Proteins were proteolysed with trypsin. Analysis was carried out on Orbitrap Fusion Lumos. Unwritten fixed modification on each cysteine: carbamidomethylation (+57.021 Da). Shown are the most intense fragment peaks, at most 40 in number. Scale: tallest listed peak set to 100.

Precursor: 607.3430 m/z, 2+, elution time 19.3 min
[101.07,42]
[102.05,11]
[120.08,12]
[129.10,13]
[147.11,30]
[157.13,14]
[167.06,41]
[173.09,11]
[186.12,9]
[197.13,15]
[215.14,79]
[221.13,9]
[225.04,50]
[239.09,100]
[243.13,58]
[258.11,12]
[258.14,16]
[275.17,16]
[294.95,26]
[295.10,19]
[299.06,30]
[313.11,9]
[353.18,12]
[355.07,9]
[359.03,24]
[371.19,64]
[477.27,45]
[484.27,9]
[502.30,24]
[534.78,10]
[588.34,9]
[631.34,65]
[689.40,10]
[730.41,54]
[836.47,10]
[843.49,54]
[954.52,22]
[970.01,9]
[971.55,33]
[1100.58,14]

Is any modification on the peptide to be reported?
No reportable modification.

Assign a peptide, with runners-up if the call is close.
1. LEQLVENLQK 99%

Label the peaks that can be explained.
imm(Q): 101.07
imm(E): 102.05
y1-H2O: 129.10
y1: 147.11
a2: 215.14
b2: 243.13
int. EQ: 258.11
y2-NH3: 258.14
y2: 275.17
b3-H2O: 353.18
b3: 371.19
y8-H2O++: 477.27
b4: 484.27
y4: 502.30
y5: 631.34
y6: 730.41
y7: 843.49
y8-NH3: 954.52
y8: 971.55

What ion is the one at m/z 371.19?
That's b3 at m/z 371.19, in other words the first 3 residues (LEQ), charge 1+.